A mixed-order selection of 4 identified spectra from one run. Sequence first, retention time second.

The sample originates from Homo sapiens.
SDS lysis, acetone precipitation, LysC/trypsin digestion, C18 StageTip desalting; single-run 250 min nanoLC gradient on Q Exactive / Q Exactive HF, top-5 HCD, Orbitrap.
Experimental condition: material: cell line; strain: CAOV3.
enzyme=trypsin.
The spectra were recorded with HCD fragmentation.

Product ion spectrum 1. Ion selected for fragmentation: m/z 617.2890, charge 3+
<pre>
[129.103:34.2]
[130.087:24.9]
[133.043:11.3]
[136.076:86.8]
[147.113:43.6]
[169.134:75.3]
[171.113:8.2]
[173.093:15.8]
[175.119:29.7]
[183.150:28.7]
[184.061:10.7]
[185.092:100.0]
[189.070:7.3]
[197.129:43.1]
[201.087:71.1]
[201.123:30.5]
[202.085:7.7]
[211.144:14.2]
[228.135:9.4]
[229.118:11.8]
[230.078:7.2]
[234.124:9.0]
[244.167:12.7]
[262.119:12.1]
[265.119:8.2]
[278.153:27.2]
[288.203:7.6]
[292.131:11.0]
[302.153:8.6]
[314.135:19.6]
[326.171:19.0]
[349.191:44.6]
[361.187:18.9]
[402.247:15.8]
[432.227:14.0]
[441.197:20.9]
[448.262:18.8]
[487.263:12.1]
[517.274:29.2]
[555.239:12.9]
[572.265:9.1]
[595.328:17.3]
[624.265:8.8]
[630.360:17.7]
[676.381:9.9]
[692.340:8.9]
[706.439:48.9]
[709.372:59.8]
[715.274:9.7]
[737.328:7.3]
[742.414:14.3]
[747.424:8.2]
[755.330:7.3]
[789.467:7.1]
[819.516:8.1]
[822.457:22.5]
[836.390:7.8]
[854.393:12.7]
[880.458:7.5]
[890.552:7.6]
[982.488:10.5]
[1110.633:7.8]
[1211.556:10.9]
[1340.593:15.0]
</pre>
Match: [+42.0106]-AAEPVEDNC[+57.0215]INFVAMK
Confidence: 99%
Could also be: none found
Peak labels: 147.113 = y_1, 278.153 = y_2, 349.191 = y_3, 448.262 = y_4, 595.328 = y_5, 709.372 = y_6, 822.457 = y_7, 982.488 = y_8, 1211.556 = y_10, 1340.593 = y_11, 185.092 = b_2, 314.135 = b_3, 129.103 = y_1-H2O, 130.087 = y_1-NH3, 692.340 = y_6-NH3, 302.153 = internal-VAM, 326.171 = internal-EPV, 361.187 = internal-NFV, 432.227 = internal-NFVA, 441.197 = internal-PVED, 555.239 = internal-PVEDN, 715.274 = internal-PVEDNC[+57.0215], 133.043 = immonium C(cam)
Retention time: 181.0 min

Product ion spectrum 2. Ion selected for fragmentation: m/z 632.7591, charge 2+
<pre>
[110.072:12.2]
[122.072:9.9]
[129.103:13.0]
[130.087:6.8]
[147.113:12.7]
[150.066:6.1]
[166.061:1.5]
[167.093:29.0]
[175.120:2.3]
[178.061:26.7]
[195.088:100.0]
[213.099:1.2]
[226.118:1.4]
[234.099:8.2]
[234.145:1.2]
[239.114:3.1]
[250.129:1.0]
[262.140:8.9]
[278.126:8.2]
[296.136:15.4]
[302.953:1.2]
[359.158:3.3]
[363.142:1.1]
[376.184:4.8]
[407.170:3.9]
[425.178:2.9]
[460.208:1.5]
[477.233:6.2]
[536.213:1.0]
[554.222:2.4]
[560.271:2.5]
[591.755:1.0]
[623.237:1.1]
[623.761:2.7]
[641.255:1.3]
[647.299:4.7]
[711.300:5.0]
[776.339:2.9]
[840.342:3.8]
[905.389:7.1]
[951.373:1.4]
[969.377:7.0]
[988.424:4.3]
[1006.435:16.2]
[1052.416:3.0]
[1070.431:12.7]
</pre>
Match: GHTEESM[+15.9949]TNDK
Confidence: 99%
Could also be: none found
Peak labels: 147.113 = y_1, 262.140 = y_2, 376.184 = y_3, 477.233 = y_4, 711.300 = y_6, 840.342 = y_7, 969.377 = y_8, 1070.431 = y_9, 195.088 = b_2, 296.136 = b_3, 425.178 = b_4, 554.222 = b_5, 641.255 = b_6, 129.103 = y_1-H2O, 130.087 = y_1-NH3, 359.158 = y_3-NH3, 460.208 = y_4-NH3, 560.271 = y_5-CH4SO, 647.299 = y_6-CH4SO, 776.339 = y_7-CH4SO, 905.389 = y_8-CH4SO, 951.373 = y_8-H2O, 1006.435 = y_9-CH4SO, 1052.416 = y_9-H2O, 278.126 = b_3-H2O, 407.170 = b_4-H2O, 536.213 = b_5-H2O, 623.237 = b_6-H2O, 167.093 = a_2, 623.761 = precursor-H2O++, 239.114 = internal-HT, 110.072 = immonium H
Retention time: 10.7 min

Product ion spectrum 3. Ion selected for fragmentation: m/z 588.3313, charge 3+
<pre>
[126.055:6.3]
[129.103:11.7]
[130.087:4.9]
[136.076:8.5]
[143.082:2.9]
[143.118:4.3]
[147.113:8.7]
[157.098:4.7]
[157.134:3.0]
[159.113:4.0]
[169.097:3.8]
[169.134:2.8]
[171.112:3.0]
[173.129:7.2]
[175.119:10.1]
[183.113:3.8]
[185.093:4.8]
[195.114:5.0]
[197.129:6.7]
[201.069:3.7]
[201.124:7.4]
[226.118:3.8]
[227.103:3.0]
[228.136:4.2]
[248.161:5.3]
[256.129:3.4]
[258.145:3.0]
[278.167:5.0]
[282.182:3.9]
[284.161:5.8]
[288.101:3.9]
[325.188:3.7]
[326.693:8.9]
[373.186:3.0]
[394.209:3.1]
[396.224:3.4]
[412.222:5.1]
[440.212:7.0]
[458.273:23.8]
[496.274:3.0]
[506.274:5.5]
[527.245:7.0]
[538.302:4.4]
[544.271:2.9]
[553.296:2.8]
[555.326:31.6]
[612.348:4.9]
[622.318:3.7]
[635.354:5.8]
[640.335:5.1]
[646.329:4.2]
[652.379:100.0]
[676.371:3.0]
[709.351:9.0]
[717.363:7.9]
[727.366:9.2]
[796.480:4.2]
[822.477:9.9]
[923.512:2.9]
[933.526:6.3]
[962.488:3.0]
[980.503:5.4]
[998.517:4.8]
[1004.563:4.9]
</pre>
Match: SPAGVDLSLTGLPPPVSR
Confidence: 99%
Could also be: none found
Peak labels: 175.119 = y_1, 458.273 = y_4, 555.326 = y_5, 278.167 = y_5++, 652.379 = y_6, 326.693 = y_6++, 822.477 = y_8, 185.093 = b_2, 256.129 = b_3, 412.222 = b_5, 527.245 = b_6, 640.335 = b_7, 727.366 = b_8, 998.517 = b_11, 538.302 = y_5-NH3, 635.354 = y_6-NH3, 394.209 = b_5-H2O, 622.318 = b_7-H2O, 709.351 = b_8-H2O, 980.503 = b_11-H2O, 157.098 = a_2, 228.136 = a_3, 143.118 = internal-GL-CO, 169.097 = internal-PA, 169.134 = internal-PV-CO, 171.112 = internal-GL, 173.129 = internal-LS-CO, 183.113 = internal-LS-H2O, 195.114 = internal-PP, 197.129 = internal-PV, 201.124 = internal-LS, 226.118 = internal-PAG, 284.161 = internal-PVS, 325.188 = internal-PAGV, 440.212 = internal-PAGVD, 553.296 = internal-PAGVDL
Retention time: 186.9 min

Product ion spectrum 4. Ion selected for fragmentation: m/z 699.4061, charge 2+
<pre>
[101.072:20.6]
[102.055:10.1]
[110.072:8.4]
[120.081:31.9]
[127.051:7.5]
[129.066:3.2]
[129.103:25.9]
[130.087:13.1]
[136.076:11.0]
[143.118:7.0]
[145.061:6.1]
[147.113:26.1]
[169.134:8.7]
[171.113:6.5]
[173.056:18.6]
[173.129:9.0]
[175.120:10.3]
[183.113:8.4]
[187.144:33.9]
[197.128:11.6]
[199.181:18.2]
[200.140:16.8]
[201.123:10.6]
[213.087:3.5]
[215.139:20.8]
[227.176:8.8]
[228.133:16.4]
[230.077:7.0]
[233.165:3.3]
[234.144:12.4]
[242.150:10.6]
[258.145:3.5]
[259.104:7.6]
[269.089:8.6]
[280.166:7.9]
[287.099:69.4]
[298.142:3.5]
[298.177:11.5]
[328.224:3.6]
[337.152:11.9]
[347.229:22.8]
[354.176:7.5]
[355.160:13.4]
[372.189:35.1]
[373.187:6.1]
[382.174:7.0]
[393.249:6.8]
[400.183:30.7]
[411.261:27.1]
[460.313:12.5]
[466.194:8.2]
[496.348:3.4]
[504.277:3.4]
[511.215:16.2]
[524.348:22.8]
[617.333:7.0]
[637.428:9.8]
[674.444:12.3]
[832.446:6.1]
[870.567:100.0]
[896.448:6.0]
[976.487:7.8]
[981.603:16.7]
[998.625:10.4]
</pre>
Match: GDNLQPVTLILSK
Confidence: 99%
Could also be: none found
Peak labels: 147.113 = y_1, 234.144 = y_2, 347.229 = y_3, 460.313 = y_4, 674.444 = y_6, 870.567 = y_8, 998.625 = y_9, 173.056 = b_2, 287.099 = b_3, 400.183 = b_4, 129.103 = y_1-H2O, 130.087 = y_1-NH3, 981.603 = y_9-NH3, 269.089 = b_3-H2O, 382.174 = b_4-H2O, 511.215 = b_5-NH3, 145.061 = a_2, 259.104 = a_3, 372.189 = a_4, 169.134 = internal-PV-CO, 173.129 = internal-VT-CO, 183.113 = internal-VT-H2O, 187.144 = internal-TL-CO, 197.128 = internal-PV, 199.181 = internal-LI-CO, 200.140 = internal-NL-CO, 201.123 = internal-VT, 215.139 = internal-TL, 227.176 = internal-LI, 228.133 = internal-NL, 230.077 = internal-DN, 242.150 = internal-LQ, 280.166 = internal-PVT-H2O, 298.177 = internal-PVT, 328.224 = internal-TLI, 411.261 = internal-PVTL, 524.348 = internal-PVTLI, 637.428 = internal-PVTLIL, 101.072 = immonium Q
Retention time: 181.2 min